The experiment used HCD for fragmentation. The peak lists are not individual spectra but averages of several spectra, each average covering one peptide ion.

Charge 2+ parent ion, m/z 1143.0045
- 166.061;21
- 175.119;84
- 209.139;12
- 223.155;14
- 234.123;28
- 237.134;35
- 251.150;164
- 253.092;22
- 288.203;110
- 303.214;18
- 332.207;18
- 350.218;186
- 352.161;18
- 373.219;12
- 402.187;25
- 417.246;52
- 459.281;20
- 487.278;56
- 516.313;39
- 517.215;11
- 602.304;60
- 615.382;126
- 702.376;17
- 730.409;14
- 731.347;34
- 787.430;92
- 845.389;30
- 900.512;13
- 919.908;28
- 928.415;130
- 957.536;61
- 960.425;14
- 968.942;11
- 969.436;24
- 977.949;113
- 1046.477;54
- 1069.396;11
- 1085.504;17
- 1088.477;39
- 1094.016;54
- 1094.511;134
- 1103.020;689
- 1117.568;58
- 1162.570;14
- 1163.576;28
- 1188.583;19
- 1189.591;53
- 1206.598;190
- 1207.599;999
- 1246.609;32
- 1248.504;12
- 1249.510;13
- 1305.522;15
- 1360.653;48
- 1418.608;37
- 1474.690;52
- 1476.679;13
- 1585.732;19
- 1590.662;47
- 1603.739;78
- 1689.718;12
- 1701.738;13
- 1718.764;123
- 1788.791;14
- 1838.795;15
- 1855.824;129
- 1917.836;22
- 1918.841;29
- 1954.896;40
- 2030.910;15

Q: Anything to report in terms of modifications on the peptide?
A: Yes, it is modified: phosphorylation on H4 and carbamidomethylation on C10.

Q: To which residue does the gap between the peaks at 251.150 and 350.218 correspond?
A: The gap is 99.068, which matches valine (V), residue mass 99.068.

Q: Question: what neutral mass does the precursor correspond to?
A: Multiplying (m/z − 1.00728) by 2 gives a neutral mass of 2283.994 Da.

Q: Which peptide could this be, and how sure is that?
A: LHVH[+79.9663]DENNEC[+57.0215]GIGDVVEIR [very high]

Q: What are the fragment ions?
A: 175.119 y1, 223.155 a2, 251.150 b2, 288.203 y2, 332.207 b3-18, 350.218 b3, 417.246 y3, 516.313 y4, 615.382 y5, 730.409 y6, 787.430 y7, 900.512 y8, 957.536 y9, 1094.016 prec-98^2+, 1094.511 prec-98^2+ isotope, 1117.568 y10, 1246.609 y11, 1360.653 y12, 1474.690 y13, 1585.732 y14-18, 1603.739 y14, 1701.738 y15-17, 1718.764 y15

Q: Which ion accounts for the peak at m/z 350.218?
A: mz=350.218; ion=b3; description=the first 3 residues (LHV), charge 1+